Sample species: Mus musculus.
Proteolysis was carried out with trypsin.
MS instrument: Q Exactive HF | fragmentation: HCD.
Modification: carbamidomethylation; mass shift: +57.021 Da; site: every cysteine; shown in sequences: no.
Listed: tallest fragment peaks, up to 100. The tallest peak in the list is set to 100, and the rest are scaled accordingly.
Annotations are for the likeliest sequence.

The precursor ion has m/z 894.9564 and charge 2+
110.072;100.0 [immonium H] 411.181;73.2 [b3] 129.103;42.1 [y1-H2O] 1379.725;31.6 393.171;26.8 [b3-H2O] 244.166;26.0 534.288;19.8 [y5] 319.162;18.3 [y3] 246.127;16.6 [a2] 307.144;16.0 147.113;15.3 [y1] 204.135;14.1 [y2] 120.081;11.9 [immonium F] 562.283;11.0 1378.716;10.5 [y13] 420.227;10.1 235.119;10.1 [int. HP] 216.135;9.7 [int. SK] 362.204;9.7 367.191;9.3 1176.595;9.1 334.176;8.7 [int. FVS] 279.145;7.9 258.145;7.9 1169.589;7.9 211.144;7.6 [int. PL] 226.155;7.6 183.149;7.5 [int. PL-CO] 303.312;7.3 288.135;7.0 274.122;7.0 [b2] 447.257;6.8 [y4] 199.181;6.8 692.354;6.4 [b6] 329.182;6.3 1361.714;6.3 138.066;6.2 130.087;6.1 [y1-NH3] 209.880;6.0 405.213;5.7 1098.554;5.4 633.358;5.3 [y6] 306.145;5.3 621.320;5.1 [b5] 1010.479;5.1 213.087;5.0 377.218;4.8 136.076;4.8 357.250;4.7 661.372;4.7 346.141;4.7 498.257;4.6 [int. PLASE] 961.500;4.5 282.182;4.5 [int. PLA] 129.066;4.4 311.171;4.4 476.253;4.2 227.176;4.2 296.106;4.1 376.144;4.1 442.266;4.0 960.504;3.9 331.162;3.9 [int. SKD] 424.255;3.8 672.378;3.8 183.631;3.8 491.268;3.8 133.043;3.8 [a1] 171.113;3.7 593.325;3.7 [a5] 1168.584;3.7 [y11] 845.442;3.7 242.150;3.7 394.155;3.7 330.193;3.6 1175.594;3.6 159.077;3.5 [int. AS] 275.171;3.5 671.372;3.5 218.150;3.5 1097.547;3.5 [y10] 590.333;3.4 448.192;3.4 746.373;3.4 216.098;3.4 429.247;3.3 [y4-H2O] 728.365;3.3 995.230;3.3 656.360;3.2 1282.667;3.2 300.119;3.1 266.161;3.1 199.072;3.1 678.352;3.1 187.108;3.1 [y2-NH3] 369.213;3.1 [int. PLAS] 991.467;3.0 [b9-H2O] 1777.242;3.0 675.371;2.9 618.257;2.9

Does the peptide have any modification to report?
No, none.

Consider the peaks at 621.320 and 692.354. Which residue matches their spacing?
The peaks are 71.034 apart, matching alanine (A) with residue mass 71.037.

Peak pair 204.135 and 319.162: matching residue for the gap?
For a gap of 115.027, the match is aspartate (D), with residue mass 115.027.

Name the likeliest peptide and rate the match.
1) CLHPLASETFVSKDGK - 99%